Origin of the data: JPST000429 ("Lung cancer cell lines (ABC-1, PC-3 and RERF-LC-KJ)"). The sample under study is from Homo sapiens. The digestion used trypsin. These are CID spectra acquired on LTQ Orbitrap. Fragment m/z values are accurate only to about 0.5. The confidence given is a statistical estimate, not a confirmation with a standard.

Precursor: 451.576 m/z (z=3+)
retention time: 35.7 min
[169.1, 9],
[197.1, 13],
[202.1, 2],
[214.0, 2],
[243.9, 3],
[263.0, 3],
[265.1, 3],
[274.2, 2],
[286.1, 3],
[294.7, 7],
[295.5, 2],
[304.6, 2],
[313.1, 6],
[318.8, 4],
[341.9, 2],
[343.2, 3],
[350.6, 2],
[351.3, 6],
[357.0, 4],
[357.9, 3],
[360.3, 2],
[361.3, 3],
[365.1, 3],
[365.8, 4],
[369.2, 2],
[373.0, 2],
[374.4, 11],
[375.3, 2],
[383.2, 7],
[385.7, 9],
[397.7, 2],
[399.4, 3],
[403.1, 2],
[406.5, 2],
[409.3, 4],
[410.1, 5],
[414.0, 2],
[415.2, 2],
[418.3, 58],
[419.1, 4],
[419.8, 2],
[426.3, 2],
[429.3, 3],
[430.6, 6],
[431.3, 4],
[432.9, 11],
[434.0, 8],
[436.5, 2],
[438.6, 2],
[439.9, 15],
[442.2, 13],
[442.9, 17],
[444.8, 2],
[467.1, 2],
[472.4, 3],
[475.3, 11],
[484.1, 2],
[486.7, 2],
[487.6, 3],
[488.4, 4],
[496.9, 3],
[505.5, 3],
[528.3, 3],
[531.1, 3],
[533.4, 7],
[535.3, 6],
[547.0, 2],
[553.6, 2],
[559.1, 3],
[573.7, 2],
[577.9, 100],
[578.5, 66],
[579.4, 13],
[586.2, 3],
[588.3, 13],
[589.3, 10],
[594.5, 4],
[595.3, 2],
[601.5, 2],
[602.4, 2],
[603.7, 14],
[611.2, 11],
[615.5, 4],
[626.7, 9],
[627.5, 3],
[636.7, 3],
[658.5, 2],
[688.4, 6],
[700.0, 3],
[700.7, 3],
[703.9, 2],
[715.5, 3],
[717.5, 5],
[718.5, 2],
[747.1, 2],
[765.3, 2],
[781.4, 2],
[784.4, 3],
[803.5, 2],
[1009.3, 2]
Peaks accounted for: 765.3 is y7 | 439.9 is y8^2 +I | 361.3 is b3 +RGF | 418.3 is b4 +G | 475.3 is b5 +G | 588.3 is b6 +I | 442.2 is b9^2 +THG | 603.7 is b12^2 +PPE | 374.4 is y7-H2O^2 | 197.1 is b2-NH3 | 419.1 is b4 iso1
Proposed peptide: RGFGGITHGPPEK, probability 80%
Neutral mass: 1351.706 Da